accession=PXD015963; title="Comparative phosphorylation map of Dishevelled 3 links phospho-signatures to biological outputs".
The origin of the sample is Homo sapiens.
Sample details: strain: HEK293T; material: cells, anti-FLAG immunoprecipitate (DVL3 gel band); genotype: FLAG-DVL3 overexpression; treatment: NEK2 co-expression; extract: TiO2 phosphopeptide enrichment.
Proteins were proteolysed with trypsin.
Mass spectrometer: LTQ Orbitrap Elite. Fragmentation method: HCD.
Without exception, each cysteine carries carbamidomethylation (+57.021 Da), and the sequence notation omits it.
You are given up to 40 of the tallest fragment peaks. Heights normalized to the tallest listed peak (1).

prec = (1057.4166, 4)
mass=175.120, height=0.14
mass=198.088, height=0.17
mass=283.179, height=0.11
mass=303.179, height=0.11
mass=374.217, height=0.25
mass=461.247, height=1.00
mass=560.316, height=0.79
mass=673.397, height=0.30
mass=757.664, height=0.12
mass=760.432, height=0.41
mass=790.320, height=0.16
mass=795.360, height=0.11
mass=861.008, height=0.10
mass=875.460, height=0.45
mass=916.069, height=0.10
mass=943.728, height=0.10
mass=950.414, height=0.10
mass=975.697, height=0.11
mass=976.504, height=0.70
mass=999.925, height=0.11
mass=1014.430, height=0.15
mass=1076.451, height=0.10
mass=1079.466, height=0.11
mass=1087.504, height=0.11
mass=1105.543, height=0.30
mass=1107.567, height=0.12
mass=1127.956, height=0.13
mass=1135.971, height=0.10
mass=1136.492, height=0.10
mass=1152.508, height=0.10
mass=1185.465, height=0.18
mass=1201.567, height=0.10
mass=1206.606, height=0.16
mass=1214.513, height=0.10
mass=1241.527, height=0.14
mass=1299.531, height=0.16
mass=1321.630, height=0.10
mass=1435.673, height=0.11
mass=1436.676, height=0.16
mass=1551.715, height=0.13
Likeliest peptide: T(+79.97)GGIGDS(+79.97)RPPS(+79.97)FHPHAGGGS(+79.97)QENLDNDTETDSLVSAQR
Probability: 0.85
Alternative assignments: anything else - 0.15
Mods: phosphorylation on T1, phosphorylation on S7, phosphorylation on S11 and phosphorylation on S20 | Calculated mass: 4225.6454 Da | Mass error: -1.9 ppm | Matched intensity: 64% | Bond coverage: 13 of 37 | Taxon: Homo sapiens | Measured neutral mass: 4225.637 Da | Order not shown by the fragments: T1-D25
Annotation:
461.247: y4
560.316: y5
976.504: y9
875.460: y8
760.432: y7
1105.543: y10
673.397: y6
374.217: y3
198.088: b3-H3PO4
1206.606: y11
1436.676: y13 isotope
175.120: y1
303.179: y2
1435.673: y13
1321.630: y12